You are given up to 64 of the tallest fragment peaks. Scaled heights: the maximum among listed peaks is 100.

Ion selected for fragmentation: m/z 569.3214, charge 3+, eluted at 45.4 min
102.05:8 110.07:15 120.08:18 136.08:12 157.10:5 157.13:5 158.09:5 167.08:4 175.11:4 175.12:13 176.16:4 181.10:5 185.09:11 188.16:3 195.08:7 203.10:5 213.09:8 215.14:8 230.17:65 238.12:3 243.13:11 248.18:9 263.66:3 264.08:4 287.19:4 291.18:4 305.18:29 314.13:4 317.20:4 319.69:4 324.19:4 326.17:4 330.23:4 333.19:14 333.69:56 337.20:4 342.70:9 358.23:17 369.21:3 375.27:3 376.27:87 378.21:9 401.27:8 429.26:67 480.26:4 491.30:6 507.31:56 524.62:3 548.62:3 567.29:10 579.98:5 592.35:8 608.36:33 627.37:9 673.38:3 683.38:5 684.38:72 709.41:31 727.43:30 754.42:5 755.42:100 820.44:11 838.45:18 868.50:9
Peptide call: [TMT6plex]-GAAPTGAIETTMK[TMT6plex] - confident
Modifications: a TMT 6/10/11-plex tag on the N-terminus and a TMT 6/10/11-plex tag on K13
Molecular formula: C68[13C]8H130N16[15N]2O23S
Mass error: -3.6 ppm
Bond coverage: 11 of 12
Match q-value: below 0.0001
Protein match: T-cell-specific guanine nucleotide triphosphate-binding protein 1 (Tgtp1, Q62293)
Protein positions: 85-97
Species: Mus musculus
Measured neutral mass: 1704.942 Da
Order not fixed by the main ion series: P4-T5
Ions assigned: 755.42 b(7), 376.27 y(1), 684.38 b(6), 429.26 b(3), 230.17 whole tag, 507.31 y(2), 608.36 y(3), 709.41 y(4), 727.43 a(7), 838.45 y(5), 358.23 b(2), 185.09 TT-H2O internal, 243.13 IE internal, 820.44 y(5)-H2O, 868.50 b(8), 627.37 b(5), 102.05 E immonium, 401.27 a(3), 215.14 IE-CO internal, 203.10 TT internal, 330.23 a(2), 175.11 TT-CO internal, 287.19 b(1)

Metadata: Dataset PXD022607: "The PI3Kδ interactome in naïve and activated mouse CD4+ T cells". Material from Mus musculus was analysed. The sample: material: CD4+ T cell blasts; extract: streptavidin affinity purification; mixed: p110δ-AviTag vs control pull-down, unstimulated vs TCR-stimulated. The sample was digested using trypsin. Acquired on Q Exactive Plus with HCD.